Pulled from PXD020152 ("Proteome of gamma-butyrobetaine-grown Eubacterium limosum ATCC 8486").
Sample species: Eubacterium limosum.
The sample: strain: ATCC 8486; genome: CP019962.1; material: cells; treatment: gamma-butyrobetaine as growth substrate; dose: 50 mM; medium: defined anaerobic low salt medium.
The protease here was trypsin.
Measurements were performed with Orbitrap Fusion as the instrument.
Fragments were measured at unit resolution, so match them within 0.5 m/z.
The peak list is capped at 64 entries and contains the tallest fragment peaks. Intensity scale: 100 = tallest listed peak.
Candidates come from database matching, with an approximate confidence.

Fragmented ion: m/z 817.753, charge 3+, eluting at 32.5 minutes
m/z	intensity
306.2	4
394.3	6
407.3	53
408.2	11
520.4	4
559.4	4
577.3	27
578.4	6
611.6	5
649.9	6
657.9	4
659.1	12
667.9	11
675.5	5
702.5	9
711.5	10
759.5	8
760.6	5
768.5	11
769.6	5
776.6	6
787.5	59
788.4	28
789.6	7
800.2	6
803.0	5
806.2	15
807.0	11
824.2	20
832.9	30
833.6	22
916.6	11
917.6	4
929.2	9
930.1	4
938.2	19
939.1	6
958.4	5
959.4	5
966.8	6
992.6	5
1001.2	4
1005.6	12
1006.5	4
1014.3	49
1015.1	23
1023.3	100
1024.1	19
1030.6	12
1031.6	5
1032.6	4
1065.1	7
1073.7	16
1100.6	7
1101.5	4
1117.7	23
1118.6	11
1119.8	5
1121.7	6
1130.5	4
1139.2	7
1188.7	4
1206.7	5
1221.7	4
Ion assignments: 306.2 y2, 407.3 y3, 520.4 y4, 577.3 y5, 787.5 y7, 394.3 y7++, 916.6 y8, 1030.6 y9, 1117.7 y10, 1221.7 b11, 667.9 b12++, 711.5 b13++, 768.5 b14++, 832.9 b15++, 938.2 b17++, 1023.3 b19++, 1073.7 b20++, 1139.2 b21++, 1100.6 y10-NH3, 659.1 b12-H2O++, 702.5 b13-H2O++, 824.2 b15-H2O++, 929.2 b17-H2O++, 1014.3 b19-H2O++, 408.2 y3 isotope, 578.4 y5 isotope, 788.4 y7 isotope, 917.6 y8 isotope, 1031.6 y9 isotope, 1101.5 y10-NH3 isotope, 1118.6 y10 isotope
Sequence: KPDVYSITSETLSNEPIGITMR (very strong)
Chemical formula: C106H175N27O37S
Matched intensity: 71%
Bond coverage: 10 of 21
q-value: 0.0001
Source protein: Basic amino acid ABC transporter substrate-binding protein (B2M23_17540, A0AAC9W4E4)
Location: 206-227
Organism: Eubacterium limosum
Neutral mass: 2450.237 Da